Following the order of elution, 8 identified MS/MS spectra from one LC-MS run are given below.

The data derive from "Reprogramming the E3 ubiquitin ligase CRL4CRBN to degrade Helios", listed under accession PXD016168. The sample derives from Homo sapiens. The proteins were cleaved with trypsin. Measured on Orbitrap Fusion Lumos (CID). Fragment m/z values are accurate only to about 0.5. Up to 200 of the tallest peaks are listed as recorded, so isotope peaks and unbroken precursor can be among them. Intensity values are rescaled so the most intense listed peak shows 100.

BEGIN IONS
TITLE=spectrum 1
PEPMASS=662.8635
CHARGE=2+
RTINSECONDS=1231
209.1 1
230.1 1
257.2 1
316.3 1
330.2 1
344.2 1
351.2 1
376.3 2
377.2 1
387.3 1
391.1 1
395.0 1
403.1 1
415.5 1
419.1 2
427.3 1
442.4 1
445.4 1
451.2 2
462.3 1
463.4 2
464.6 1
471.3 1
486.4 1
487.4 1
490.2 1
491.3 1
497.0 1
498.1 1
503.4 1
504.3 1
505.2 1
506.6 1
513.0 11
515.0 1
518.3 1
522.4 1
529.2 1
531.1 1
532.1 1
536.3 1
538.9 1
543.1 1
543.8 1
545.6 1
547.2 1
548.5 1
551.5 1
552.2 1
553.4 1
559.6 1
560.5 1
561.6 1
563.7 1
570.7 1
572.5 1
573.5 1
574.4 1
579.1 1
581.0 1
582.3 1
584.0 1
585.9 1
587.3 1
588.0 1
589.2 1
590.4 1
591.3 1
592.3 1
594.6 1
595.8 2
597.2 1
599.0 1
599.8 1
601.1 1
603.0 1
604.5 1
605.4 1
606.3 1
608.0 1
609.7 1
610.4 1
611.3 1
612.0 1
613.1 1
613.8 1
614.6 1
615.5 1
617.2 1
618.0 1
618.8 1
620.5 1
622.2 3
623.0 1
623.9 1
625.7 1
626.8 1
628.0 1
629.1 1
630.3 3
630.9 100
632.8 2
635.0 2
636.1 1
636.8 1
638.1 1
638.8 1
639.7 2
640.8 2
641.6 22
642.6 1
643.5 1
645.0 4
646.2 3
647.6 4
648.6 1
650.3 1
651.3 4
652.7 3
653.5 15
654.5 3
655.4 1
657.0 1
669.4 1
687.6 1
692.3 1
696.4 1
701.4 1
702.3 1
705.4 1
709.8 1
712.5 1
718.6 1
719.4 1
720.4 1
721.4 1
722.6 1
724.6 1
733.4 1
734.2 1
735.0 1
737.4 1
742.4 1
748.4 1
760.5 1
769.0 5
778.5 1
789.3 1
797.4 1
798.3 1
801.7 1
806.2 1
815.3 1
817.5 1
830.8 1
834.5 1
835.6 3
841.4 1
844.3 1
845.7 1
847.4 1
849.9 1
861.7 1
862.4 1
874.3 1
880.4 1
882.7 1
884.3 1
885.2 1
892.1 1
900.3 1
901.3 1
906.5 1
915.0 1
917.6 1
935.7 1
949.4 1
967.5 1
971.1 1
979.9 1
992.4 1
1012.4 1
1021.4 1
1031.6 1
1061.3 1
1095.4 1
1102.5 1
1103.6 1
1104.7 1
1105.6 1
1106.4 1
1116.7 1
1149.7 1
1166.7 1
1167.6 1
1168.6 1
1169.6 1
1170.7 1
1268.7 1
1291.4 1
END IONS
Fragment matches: y1 at 376.3, p-H2O++ at 653.5, y1 isotope at 377.2
Matches:
1) [TMT6plex]-NM[Oxidation]LEESK[TMT6plex] [0.90]
Modified residues: a TMT 6/10/11-plex tag on the N-terminus, oxidation on M2 and a TMT 6/10/11-plex tag on K7
Calculated mass: 1323.7110 Da
Mass error: +1.1 ppm
Matched intensity: 6%
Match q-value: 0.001
Taxon: Homo sapiens

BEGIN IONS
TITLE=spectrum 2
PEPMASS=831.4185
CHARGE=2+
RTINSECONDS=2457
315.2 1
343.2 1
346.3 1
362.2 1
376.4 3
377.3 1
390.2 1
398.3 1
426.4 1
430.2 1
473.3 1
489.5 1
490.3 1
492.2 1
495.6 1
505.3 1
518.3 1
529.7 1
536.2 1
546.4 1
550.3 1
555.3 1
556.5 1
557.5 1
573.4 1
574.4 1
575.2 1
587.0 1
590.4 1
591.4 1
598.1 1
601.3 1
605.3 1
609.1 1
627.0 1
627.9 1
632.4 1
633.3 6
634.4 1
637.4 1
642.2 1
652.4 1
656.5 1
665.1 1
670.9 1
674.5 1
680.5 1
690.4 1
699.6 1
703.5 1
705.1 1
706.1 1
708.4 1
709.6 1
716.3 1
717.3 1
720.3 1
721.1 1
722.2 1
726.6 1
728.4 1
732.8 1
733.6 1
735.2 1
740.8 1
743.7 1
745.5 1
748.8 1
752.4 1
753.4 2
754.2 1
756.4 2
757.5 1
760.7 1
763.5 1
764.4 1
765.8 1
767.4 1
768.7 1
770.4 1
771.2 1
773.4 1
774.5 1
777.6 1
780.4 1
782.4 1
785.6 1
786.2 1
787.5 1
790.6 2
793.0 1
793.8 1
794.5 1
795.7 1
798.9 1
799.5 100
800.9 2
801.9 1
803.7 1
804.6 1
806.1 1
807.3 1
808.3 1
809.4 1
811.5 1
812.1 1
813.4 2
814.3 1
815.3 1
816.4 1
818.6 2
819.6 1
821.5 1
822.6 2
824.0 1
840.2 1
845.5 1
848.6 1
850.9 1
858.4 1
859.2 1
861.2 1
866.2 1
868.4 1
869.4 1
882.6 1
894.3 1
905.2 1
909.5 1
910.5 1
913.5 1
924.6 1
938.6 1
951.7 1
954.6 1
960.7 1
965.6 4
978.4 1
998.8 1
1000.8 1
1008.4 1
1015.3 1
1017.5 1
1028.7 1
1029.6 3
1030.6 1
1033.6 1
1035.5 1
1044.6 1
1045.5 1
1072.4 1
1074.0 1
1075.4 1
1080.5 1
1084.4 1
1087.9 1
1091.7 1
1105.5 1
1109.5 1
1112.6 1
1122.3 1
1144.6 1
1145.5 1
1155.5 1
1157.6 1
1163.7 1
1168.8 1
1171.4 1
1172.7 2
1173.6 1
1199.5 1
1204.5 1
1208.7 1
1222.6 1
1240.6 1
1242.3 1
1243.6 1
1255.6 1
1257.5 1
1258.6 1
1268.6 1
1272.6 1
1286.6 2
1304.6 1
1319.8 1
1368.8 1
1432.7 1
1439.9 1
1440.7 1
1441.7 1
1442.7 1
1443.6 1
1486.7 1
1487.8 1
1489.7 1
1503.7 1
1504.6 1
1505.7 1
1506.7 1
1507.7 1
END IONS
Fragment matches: y1 at 376.4, y6 at 1029.6, b3 at 633.3, p-H2O++ at 822.6, y1 isotope at 377.3, b3 isotope at 634.4, y6 isotope at 1030.6
Matches:
1) [TMT6plex]-C[Carbamidomethyl]QDM[Oxidation]EYTIK[TMT6plex] [0.90]
Modified residues: a TMT 6/10/11-plex tag on the N-terminus, carbamidomethylation on C1, oxidation on M4 and a TMT 6/10/11-plex tag on K9
Calculated mass: 1660.8206 Da
Mass error: +1.1 ppm
Matched intensity: 8%
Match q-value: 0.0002
Taxon: Homo sapiens

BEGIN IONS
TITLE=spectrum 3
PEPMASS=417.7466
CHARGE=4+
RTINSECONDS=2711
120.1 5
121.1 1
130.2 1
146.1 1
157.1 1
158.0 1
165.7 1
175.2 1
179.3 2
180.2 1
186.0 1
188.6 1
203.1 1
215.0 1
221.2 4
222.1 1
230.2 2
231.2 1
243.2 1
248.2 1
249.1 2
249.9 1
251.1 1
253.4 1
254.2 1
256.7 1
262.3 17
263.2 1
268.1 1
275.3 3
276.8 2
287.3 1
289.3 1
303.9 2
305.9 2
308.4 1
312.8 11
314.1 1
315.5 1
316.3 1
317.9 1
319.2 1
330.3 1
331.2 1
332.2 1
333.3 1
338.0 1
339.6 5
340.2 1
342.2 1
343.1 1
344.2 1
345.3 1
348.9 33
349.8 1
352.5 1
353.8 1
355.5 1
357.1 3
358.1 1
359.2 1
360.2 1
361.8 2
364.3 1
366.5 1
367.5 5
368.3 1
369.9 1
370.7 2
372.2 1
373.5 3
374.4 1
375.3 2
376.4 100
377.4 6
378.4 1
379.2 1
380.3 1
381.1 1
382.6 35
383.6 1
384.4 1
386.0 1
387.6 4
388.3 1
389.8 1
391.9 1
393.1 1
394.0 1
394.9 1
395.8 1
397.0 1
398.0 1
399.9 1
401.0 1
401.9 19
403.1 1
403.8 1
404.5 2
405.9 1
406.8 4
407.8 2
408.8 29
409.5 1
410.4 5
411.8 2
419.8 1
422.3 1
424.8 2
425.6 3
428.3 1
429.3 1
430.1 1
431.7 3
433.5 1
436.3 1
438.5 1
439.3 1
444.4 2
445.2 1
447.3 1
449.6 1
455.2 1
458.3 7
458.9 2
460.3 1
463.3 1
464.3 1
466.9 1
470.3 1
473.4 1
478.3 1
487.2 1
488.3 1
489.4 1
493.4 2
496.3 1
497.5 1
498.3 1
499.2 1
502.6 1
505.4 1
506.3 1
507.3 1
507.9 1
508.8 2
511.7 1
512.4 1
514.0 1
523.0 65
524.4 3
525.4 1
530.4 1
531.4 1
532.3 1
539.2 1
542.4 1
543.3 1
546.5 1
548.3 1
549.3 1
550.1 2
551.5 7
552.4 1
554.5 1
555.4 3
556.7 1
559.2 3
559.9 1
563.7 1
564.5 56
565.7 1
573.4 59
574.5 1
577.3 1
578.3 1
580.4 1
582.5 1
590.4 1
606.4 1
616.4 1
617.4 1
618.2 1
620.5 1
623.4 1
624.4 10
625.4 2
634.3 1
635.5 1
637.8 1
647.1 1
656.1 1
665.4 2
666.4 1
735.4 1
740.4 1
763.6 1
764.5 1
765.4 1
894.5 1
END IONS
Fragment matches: y1 at 376.4, y2++ at 262.3, y3 at 624.4, y3++ at 312.8, y7++ at 559.2, b3++ at 276.8, b5++ at 401.9, b6++ at 458.3, b7++ at 523.0, b7+++ at 348.9, b8++ at 573.4, b8+++ at 382.6, b8-H2O++ at 564.5, a3 at 524.4, immonium F at 120.1, y3 isotope at 625.4
Matches:
1) [TMT6plex]-GQHLHLETFK[TMT6plex] [0.99]
Modified residues: a TMT 6/10/11-plex tag on the N-terminus and a TMT 6/10/11-plex tag on K10
Calculated mass: 1666.9561 Da
Mass error: +0.7 ppm
Matched intensity: 68%
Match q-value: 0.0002
Taxon: Homo sapiens

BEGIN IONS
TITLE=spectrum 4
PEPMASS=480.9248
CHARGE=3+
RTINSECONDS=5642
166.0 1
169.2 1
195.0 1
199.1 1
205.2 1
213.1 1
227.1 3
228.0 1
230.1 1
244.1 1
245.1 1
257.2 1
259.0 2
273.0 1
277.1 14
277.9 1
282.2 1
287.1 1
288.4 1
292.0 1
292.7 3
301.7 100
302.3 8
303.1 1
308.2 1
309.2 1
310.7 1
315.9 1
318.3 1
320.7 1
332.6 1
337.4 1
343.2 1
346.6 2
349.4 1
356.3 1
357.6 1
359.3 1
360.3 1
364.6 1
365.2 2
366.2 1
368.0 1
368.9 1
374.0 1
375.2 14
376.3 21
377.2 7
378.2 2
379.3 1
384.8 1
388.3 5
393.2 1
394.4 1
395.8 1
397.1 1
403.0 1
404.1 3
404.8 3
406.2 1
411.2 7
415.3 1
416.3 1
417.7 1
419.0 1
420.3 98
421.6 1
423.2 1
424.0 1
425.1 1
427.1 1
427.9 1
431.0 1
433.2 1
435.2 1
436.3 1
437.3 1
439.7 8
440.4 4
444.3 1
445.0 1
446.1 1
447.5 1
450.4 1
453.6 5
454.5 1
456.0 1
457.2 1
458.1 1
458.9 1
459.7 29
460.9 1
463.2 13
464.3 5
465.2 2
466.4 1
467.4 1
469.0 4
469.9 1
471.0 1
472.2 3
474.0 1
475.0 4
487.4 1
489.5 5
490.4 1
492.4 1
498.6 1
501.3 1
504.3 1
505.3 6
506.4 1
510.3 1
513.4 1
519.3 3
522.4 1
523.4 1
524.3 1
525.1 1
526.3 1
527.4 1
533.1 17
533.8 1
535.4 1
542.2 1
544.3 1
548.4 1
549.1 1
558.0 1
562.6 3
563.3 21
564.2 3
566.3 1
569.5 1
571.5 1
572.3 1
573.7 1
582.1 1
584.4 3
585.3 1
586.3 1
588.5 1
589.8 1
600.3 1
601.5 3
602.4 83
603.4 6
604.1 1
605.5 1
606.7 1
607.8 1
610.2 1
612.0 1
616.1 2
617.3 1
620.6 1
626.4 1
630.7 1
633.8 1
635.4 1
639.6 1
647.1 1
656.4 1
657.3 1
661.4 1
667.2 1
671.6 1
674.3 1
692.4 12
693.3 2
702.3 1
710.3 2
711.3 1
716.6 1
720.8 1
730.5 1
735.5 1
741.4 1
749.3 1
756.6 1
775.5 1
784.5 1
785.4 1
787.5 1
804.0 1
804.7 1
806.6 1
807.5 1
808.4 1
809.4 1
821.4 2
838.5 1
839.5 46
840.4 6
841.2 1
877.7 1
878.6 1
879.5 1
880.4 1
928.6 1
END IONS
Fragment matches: y1 at 376.3, y2 at 505.3, y3 at 602.4, y3++ at 301.7, y4++ at 375.2, y5++ at 439.7, b2 at 563.3, b3 at 692.4, b4 at 839.5, b4++ at 420.3, y3-H2O at 584.4, b4-H2O++ at 411.2, b5-H2O++ at 459.7, y6++ or b6++ at 533.1, y2 isotope at 506.4, b2 isotope at 564.2, y3-H2O isotope at 585.3, y3 isotope at 603.4, b3 isotope at 693.3, b4 isotope at 840.4
Matches:
1) [TMT6plex]-FWEM[Oxidation]PEK[TMT6plex] [0.99]
Modified residues: a TMT 6/10/11-plex tag on the N-terminus, oxidation on M4 and a TMT 6/10/11-plex tag on K7
Calculated mass: 1439.7525 Da
Mass error: +0.1 ppm
Matched intensity: 74%
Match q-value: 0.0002
Taxon: Homo sapiens

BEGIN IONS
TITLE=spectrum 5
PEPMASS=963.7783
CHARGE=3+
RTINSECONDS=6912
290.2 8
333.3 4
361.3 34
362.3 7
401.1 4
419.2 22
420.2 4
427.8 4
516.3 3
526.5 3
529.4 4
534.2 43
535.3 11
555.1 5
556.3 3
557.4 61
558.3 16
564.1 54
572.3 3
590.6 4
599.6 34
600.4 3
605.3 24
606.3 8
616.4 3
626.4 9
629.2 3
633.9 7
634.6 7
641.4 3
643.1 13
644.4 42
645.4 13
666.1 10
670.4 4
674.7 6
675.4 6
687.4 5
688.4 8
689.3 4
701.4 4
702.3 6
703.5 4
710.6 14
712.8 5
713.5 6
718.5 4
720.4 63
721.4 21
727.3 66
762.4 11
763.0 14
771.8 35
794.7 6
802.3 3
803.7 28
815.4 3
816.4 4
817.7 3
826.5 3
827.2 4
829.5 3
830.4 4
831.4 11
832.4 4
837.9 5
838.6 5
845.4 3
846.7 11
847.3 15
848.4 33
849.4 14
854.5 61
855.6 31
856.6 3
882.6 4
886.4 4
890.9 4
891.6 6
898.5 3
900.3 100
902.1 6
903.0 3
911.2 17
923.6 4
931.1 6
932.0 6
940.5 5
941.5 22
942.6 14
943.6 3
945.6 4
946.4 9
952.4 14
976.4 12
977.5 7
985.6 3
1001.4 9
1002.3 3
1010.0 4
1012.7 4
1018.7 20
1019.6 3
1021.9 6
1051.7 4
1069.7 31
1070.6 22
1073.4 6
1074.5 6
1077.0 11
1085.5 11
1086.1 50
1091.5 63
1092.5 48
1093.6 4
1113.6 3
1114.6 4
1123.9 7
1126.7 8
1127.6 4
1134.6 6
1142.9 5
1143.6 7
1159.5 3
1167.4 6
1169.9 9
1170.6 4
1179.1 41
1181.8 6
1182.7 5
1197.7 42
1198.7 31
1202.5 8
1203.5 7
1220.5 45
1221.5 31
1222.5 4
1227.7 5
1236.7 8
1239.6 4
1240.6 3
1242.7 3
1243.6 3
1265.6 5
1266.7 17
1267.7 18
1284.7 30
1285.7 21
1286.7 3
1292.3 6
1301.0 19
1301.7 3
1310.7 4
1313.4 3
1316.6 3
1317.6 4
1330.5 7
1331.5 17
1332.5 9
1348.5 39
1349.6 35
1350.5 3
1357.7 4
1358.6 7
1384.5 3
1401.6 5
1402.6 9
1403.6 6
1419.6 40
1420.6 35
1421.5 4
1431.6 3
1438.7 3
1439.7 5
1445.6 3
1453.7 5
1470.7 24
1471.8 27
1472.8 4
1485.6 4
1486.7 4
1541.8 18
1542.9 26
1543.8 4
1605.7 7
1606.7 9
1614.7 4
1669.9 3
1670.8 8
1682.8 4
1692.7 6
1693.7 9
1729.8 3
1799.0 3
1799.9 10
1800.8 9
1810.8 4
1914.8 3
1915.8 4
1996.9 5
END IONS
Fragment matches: y2 at 290.2, y3 at 419.2, y4 at 534.2, y5 at 605.3, y6 at 720.4, y7 at 848.4, y8 at 976.4, y9 at 1091.5, y10 at 1220.5, y11 at 1348.5, y12 at 1419.6, y12++ at 710.6, y13 at 1605.7, y13++ at 803.7, y14 at 1692.7, y14++ at 847.3, y16++ at 911.2, y18++ at 1018.7, b1 at 361.3, b3 at 557.4, b4 at 644.4, b6 at 854.5, b7 at 941.5, b8 at 1069.7, b9 at 1126.7, b9++ at 564.1, b10 at 1197.7, b10++ at 599.6, b11 at 1284.7, b11++ at 643.1, b12 at 1470.7, b13 at 1541.8, b13++ at 771.8, b14 at 1669.9, b15 at 1799.0, b15++ at 900.3, b18++ at 1085.5, b22++ at 1301.0, y4-H2O at 516.3, y7-H2O at 830.4, y7-NH3 at 831.4, y10-H2O at 1202.5, y11-H2O at 1330.5, y11-NH3 at 1331.5, y12-NH3 at 1402.6, b4-H2O at 626.4, b7-H2O at 923.6, b11-H2O at 1266.7, b11-NH3 at 1267.7, a1 at 333.3, a3 at 529.4, b18-H2O++ or b18-NH3++ at 1077.0, b1 isotope at 362.3, y3 isotope at 420.2, y4 isotope at 535.3, b3 isotope at 558.3, y5 isotope at 606.3, b4 isotope at 645.4, y6 isotope at 721.4, y7-NH3 isotope at 832.4, y7 isotope at 849.4, b6 isotope at 855.6, b7 isotope at 942.6, y8 isotope at 977.5, b8 isotope at 1070.6, y9 isotope at 1092.5, b9 isotope at 1127.6, b10 isotope at 1198.7, y10 isotope at 1221.5, b11 isotope at 1285.7, y11-NH3 isotope at 1332.5, y11 isotope at 1349.6, y12-NH3 isotope at 1403.6, y12 isotope at 1420.6, b12 isotope at 1471.8
Matches:
1) [TMT6plex]-MPVSPISQGASWAQEDQQDADEDR [0.99]
Modified residues: a TMT 6/10/11-plex tag on the N-terminus
Calculated mass: 2888.3086 Da
Mass error: +1.6 ppm
Matched intensity: 68%
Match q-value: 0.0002
Taxon: Homo sapiens

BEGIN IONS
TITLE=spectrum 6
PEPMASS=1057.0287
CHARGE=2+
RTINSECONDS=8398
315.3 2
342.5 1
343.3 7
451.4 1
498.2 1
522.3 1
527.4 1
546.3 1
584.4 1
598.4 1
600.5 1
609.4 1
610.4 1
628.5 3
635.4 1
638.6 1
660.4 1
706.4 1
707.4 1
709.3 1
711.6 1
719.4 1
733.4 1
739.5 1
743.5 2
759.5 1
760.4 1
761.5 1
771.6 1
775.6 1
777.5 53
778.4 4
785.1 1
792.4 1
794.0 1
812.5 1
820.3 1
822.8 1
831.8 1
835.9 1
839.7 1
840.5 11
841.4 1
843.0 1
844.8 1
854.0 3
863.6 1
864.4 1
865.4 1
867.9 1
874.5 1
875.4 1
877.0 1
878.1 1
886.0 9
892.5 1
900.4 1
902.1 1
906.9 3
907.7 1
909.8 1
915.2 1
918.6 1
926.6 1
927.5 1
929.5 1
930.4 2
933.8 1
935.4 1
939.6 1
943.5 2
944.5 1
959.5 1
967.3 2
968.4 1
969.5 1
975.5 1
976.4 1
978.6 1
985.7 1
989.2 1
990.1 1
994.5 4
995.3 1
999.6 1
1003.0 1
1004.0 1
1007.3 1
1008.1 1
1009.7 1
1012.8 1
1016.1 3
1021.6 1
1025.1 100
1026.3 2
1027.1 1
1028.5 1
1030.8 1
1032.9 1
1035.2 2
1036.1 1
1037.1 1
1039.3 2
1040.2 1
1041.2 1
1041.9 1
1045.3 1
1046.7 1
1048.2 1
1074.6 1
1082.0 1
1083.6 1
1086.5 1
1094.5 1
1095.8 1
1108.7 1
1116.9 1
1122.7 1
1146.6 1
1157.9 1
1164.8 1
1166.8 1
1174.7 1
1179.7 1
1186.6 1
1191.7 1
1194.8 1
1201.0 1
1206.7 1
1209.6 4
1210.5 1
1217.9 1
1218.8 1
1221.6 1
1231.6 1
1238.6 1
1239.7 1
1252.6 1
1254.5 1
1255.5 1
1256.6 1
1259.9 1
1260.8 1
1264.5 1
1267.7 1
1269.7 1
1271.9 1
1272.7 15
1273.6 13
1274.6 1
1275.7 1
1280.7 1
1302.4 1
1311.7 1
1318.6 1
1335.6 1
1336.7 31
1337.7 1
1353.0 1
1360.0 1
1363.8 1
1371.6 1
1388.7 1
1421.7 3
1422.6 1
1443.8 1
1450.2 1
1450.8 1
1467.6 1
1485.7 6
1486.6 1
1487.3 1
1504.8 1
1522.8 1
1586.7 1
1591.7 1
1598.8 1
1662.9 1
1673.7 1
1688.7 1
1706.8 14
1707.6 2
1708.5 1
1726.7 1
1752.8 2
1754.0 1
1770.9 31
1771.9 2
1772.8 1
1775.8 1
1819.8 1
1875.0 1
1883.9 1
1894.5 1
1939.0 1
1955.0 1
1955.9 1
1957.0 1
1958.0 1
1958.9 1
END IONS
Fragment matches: y7 at 777.5, y11 at 1273.6, y13 at 1485.7, y16 at 1770.9, y16++ at 886.0, b1 at 343.3, b4 at 628.5, b6 at 840.5, b10 at 1336.7, y16-H2O at 1752.8, y7 isotope at 778.4, b6 isotope at 841.4, y11 isotope at 1274.6, b10 isotope at 1337.7, y13 isotope at 1486.6, y16-H2O isotope at 1754.0, y16 isotope at 1771.9
Matches:
1) [TMT6plex]-IPSTPDSFM[Oxidation]DPASALYR [0.90]
Modified residues: a TMT 6/10/11-plex tag on the N-terminus and oxidation on M9
Calculated mass: 2112.0400 Da
Mass error: +1.3 ppm
Matched intensity: 42%
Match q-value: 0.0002
Taxon: Homo sapiens

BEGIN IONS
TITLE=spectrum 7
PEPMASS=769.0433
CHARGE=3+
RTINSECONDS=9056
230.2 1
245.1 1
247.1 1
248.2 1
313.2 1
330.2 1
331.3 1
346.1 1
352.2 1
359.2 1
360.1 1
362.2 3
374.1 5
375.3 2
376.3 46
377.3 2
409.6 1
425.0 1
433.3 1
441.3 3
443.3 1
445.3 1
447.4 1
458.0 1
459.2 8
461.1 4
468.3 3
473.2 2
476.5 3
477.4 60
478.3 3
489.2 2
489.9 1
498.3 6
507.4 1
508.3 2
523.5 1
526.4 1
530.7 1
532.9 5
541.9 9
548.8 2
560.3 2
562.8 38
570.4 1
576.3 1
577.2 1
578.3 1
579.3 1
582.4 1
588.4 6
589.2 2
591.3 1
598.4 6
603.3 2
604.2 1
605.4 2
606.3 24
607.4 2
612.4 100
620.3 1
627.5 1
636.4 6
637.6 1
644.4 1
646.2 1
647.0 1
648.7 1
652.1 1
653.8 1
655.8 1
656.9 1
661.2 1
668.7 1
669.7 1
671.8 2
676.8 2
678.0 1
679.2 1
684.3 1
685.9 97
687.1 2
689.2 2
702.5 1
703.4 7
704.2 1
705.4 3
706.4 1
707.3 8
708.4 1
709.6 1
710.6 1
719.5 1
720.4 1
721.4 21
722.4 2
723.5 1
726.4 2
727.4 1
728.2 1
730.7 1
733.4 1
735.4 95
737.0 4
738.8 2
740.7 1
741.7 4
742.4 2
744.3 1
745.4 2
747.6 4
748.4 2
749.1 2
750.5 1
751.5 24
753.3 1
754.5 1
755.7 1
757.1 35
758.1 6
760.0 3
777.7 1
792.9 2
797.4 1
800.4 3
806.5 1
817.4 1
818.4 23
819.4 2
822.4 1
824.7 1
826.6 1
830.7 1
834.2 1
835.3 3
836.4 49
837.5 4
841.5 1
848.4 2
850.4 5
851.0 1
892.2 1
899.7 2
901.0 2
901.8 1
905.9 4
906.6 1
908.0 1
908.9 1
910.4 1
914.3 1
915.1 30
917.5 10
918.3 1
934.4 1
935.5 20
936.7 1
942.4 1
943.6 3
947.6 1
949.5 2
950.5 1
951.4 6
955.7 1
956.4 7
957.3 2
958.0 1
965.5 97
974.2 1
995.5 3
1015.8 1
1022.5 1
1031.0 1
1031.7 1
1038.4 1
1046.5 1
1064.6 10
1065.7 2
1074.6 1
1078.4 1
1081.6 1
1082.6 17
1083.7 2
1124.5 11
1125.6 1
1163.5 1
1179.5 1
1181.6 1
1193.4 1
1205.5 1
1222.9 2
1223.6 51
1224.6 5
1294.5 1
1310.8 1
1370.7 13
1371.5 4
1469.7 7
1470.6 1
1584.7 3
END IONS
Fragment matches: y1 at 376.3, y2 at 477.4, y3 at 606.3, y4 at 721.4, y5 at 836.4, y6 at 935.5, y6++ at 468.3, y7 at 1082.6, y7++ at 541.9, b3 at 636.4, b4 at 751.5, b6 at 995.5, b7 at 1124.5, b7++ at 562.8, b8 at 1223.6, b8++ at 612.4, b9 at 1370.7, b9++ at 685.9, b10 at 1469.7, b10++ at 735.4, b11 at 1584.7, b12++ at 850.4, b13++ at 915.1, y3-H2O at 588.4, y4-H2O at 703.4, y5-H2O at 818.4, y6-H2O at 917.5, y7-H2O at 1064.6, y7-H2O++ at 532.9, b13-H2O++ at 905.9, y2-H2O or y6-H2O++ at 459.2, y2 isotope at 478.3, y3-H2O isotope at 589.2, y3 isotope at 607.4, b3 isotope at 637.6, y4 isotope at 722.4, y5 isotope at 837.5, y6-H2O isotope at 918.3, y6 isotope at 936.7, y7-H2O isotope at 1065.7, y7 isotope at 1083.7, b7 isotope at 1125.6, b8 isotope at 1224.6, b9 isotope at 1371.5, b10 isotope at 1470.6
Matches:
1) [TMT6plex]-FMQDPM[Oxidation]EVFVDDETK[TMT6plex] [0.99]
Modified residues: a TMT 6/10/11-plex tag on the N-terminus, oxidation on M6 and a TMT 6/10/11-plex tag on K15
Calculated mass: 2304.1060 Da
Mass error: +0.9 ppm
Matched intensity: 70%
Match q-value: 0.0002
Taxon: Homo sapiens

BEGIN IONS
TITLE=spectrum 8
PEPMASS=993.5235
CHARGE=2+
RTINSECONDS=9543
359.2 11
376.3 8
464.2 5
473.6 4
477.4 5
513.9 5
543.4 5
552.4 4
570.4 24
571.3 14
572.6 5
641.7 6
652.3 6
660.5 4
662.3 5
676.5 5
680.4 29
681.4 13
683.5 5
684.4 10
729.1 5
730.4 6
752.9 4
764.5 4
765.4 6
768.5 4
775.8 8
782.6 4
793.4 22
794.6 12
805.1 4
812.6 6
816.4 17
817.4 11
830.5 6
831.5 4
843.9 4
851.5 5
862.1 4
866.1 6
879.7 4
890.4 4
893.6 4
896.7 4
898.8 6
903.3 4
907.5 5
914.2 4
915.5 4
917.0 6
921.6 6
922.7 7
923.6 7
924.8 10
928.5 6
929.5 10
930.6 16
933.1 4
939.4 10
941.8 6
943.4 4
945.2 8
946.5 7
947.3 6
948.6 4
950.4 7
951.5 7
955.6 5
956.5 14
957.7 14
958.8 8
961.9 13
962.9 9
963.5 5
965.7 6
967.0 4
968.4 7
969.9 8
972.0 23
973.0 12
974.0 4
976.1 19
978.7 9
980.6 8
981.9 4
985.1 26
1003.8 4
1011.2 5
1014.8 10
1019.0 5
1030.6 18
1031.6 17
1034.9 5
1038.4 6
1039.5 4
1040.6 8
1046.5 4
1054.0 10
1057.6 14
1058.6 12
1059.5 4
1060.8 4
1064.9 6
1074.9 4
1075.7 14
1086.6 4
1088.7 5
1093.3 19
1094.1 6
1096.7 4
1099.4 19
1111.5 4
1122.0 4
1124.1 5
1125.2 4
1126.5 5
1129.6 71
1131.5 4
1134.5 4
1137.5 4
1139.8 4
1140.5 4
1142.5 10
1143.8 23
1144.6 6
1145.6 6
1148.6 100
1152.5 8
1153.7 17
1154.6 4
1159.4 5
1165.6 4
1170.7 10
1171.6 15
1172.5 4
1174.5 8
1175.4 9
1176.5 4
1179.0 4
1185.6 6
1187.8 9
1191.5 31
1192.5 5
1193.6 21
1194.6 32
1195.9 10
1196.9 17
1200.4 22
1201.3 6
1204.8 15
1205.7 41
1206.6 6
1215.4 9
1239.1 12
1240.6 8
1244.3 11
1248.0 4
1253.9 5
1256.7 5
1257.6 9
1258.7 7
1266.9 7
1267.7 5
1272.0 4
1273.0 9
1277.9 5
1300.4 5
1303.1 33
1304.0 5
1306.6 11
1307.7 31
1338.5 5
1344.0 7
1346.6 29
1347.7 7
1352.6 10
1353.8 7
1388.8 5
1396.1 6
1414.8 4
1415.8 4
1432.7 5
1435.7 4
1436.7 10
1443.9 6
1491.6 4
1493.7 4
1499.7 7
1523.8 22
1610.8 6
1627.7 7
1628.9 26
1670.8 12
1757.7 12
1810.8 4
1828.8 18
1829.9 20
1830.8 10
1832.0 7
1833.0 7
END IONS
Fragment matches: y3 at 359.2, y7 at 816.4, y8 at 929.5, y9 at 1030.6, y10 at 1193.6, y11 at 1306.6, y12 at 1435.7, b2 at 464.2, b4 at 680.4, b5 at 793.4, b6 at 956.5, b7 at 1057.6, b8 at 1170.7, b9 at 1257.6, b4-H2O at 662.3, b12-NH3 at 1610.8, a5 at 765.4, a6 at 928.5, b4 isotope at 681.4, b5 isotope at 794.6, y7 isotope at 817.4, b9 isotope at 1258.7
Matches:
1) [TMT6plex]-SFSELYTLSLQEPSR [0.90]
Modified residues: a TMT 6/10/11-plex tag on the N-terminus
Calculated mass: 1985.0309 Da
Mass error: +0.8 ppm
Matched intensity: 14%
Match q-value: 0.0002
Taxon: Homo sapiens